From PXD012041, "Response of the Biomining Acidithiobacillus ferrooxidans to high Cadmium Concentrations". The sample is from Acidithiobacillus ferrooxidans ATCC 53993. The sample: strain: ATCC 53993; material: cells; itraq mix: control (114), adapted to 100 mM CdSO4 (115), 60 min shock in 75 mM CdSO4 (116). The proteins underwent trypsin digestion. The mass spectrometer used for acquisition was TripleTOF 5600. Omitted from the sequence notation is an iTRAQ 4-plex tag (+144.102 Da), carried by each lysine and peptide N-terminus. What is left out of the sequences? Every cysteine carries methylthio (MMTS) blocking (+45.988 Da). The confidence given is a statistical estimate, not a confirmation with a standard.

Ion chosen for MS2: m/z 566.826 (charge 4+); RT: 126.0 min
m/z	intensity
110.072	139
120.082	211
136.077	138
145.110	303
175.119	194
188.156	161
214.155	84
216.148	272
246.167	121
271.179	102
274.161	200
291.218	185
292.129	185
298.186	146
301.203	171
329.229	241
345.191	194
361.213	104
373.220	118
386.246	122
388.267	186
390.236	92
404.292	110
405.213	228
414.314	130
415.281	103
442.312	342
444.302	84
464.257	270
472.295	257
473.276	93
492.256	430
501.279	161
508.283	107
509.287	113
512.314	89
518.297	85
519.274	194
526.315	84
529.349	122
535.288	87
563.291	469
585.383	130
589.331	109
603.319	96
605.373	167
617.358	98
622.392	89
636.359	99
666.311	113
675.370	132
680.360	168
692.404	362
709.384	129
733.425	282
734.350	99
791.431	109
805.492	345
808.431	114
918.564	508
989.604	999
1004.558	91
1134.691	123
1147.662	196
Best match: EAFALGAAKLPVQTAFVSR
Match confidence: very high
Elemental formula: C99[13C]6H170N26[15N]2O27
Calculated mass: 2263.2932 Da
Share of listed intensity explained: 28%
Cleavages seen: 10 of 18
Source protein: Large ribosomal subunit protein uL16 (rplP, B5ELY6)
Position in protein: 116-134
Protein's organism: Acidithiobacillus ferrooxidans
Precursor neutral mass: 2263.275 Da
Residues the ladder does not order: E1-A2, L5-K9, P11-V12, T14-A15, V17-S18
Peak labels: 120.082 imm(F) | 145.110 cleaved tag | 175.119 y1+ | 345.191 b2+ | 361.213 y3+ | 405.213 AFVS internal | 464.257 a3+ | 472.295 GAAK internal | 492.256 b3+ | 508.283 y4+ | 563.291 b4+ | 680.360 y6+ | 808.431 y7+ | 1004.558 y9+ | 1147.662 b9+